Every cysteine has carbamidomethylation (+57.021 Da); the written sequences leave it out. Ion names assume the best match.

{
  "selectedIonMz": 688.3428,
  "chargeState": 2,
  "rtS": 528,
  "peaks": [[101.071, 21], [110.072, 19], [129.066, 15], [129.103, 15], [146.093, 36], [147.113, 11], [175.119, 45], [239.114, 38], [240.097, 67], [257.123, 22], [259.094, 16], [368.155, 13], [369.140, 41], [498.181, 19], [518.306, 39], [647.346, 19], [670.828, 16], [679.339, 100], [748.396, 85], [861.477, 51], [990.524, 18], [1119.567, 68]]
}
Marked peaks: y1 +R (175.119), y4 +TNK (518.306), y5 +E (647.346), y6 +T (748.396), y7 +L (861.477), y8 +E (990.524), y9 +E (1119.567), b2 +QQ (257.123), b2-H2O (239.114), b2-NH3 (240.097), b3-H2O (368.155), b3-NH3 (369.140), b4-NH3 (498.181), a1 (101.071), precursor-H2O²⁺ (679.339), int EE (259.094)
Peptide: QQEELTETNKR (confidence 0.99)
PTMs: none
Elemental formula: C55H94N18O23
Calculated monoisotopic mass: 1374.6739 Da
Precursor mass error: -2.1 ppm
Share of listed intensity explained: 86%
Bonds covered: 7 of 10
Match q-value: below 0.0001
Observed mass: 1374.671 Da
Order not shown by the fragments: T8-K10

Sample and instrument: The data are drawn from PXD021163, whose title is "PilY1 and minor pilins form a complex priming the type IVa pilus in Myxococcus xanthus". The biological source of the sample is Myxococcus xanthus DK 1622. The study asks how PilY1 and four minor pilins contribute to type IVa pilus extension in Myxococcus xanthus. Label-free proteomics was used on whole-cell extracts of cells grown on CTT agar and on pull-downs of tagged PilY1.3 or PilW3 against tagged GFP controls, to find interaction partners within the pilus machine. The sample: strain: DK1622 derivative. Enzyme: trypsin. Acquired on Q Exactive.